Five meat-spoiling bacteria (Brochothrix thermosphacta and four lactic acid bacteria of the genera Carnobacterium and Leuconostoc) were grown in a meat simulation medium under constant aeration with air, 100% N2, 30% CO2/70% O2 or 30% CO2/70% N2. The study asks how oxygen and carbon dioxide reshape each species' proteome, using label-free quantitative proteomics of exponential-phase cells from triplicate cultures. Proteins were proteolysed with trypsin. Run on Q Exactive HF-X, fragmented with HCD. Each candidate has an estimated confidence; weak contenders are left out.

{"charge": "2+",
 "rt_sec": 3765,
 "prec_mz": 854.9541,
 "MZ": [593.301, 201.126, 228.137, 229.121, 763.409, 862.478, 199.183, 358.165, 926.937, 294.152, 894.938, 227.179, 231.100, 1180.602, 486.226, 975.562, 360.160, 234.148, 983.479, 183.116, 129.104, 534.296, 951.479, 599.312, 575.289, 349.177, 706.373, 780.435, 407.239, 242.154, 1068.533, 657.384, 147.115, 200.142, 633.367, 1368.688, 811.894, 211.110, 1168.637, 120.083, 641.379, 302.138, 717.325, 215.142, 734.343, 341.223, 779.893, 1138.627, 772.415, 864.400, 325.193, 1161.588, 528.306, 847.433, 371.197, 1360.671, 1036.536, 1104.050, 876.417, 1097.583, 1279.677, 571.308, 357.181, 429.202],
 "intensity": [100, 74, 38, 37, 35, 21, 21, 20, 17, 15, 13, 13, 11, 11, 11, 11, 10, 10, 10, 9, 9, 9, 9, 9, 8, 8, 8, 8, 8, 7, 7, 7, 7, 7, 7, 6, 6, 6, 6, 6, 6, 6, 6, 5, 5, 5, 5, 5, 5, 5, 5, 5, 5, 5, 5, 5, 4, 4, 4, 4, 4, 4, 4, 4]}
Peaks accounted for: 120.083 imm. F | 129.104 y1-H2O | 147.115 y1 | 200.142 a2 | 211.110 b2-NH3 | 228.137 b2 | 234.148 y2 | 341.223 b3 | 349.177 y3 | 360.160 int(PFD) | 575.289 y5-H2O | 593.301 y5 | 717.325 b6-NH3 | 734.343 b6 | 763.409 y7 | 847.433 b7 | 862.478 y8 | 975.562 y9 | 1138.627 y10 | 1368.688 y12
Peptide candidates:
#1 LNLDDYLVGIPFDSK (confidence 99%)
Molecular formula: C79H121N17O25
Monoisotopic mass: 1707.8720 Da
Precursor error: +12.7 ppm
Intensity explained: 41%
Cleavages seen: 10 of 14
Source protein: DUF3013 family protein (RAK27_05055, A0AAW9K0F6)
Location: 79-93
Organism: Carnobacterium maltaromaticum
Measured neutral mass: 1707.894 Da
Order taken from the database: L1-N2, G9-I10, P11-F12
Likely also present: LLTEALGDKVQLVGDDLFVTNTAK, 3+, precursor 854.14. Ions: 227.179 b2 | 528.306 b5 | 534.296 y5 | 633.367 y6 | 780.435 y7 | 1180.602 y11 | 1279.677 y12